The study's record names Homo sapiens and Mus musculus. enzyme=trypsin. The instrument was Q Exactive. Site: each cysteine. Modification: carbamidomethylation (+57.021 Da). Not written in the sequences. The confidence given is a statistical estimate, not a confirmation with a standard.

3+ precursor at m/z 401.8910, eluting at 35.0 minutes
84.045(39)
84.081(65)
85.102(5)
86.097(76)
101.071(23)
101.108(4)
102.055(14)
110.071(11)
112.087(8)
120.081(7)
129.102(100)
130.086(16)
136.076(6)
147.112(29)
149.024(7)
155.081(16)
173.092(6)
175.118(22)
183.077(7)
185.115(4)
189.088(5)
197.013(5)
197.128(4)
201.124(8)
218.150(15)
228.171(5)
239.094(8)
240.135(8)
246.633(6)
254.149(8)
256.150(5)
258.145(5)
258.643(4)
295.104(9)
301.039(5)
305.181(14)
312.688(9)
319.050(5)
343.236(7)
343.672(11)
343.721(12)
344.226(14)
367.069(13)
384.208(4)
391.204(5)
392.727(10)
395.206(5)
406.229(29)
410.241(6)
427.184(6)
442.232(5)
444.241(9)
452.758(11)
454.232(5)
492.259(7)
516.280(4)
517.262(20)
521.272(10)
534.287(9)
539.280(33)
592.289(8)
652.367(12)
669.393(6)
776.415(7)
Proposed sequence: EAVKEIQTSAK
How sure: 99%
Theoretical neutral mass: 1202.6507 Da; Mass error: +0.4 ppm; Explained intensity: 66%; Bond coverage: 7 of 10; From protein: Cytoskeleton-associated protein 4 (CKAP4, Q07065); Stretches of unproven order: E1-V3, E5-I6
Explained peaks: y1 (147.11), y2 (218.15), y3 (305.18), y4 (406.23), y5 (534.29), y7 (776.42), y8^2 (452.76), y1-H2O (129.10), y1-NH3 (130.09), y2-NH3 (201.12), y5-H2O (516.28), y5-NH3 (517.26), y5-H2O^2 (258.64), y8-NH3^2 (444.24), b2-H2O (183.08), b4-H2O (410.24), b5-H2O (539.28), b6-H2O (652.37), b7-NH3^2 (391.20), a1 (102.06), a2 (173.09), E-H2O immonium (84.05), K-NH3 immonium (84.08), L/I immonium (86.10), Q immonium (101.07), K immonium (101.11)